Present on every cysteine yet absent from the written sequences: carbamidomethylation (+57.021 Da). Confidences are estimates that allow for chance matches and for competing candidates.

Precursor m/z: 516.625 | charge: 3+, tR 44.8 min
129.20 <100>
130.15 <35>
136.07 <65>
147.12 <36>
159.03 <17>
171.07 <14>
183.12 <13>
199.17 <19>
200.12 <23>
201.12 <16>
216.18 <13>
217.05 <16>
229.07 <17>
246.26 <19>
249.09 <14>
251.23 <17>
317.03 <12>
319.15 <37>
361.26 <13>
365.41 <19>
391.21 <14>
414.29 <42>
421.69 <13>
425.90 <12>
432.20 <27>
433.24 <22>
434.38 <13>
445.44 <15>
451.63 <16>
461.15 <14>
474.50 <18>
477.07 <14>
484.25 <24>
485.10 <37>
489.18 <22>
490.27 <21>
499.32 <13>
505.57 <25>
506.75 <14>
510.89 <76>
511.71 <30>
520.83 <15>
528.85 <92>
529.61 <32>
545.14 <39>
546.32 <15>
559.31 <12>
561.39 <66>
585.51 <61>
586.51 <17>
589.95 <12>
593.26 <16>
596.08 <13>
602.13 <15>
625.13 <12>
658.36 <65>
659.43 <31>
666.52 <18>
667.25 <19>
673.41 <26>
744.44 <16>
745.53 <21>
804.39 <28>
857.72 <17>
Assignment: QSYLAQAKPFPAVK
Reliability: secure
Elemental formula: C73H114N18O19 | Calculated mass: 1546.8508 Da | Bond coverage: 10 of 13 | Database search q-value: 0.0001 | From protein: HAD family hydrolase (BK022_23540, A0A1S1P0Z0) | Protein positions: 81-94 | Species: Methylorubrum extorquens | Precursor neutral mass: 1546.853 Da | Order not shown by the fragments: Q1-S2, A5-Q6, A7-K8
Fragment ions: 147.12 [y1] | 246.26 [y2] | 317.03 [y3] | 414.29 [y4] | 561.39 [y5] | 658.36 [y6] | 857.72 [y8] | 528.85 [y10 2+] | 585.51 [y11 2+] | 667.25 [y12 2+] | 216.18 [b2] | 129.20 [y1-H2O] | 673.41 [b6-H2O] | 510.89 [precursor-H2O 3+] | 136.07 [Imm-Y] | 659.43 [y6 M+1]

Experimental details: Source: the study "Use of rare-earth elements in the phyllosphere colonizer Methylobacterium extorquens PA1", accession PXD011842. Source organism: Methylorubrum extorquens PA1. Recorded for this sample: strain: PA1; material: bacterial cells; setting: in planta (Arabidopsis thaliana phyllosphere). Digestion: trypsin. Acquisition: HCD on Orbitrap Fusion. Low-resolution MS/MS; allow 0.5 m/z on fragment masses.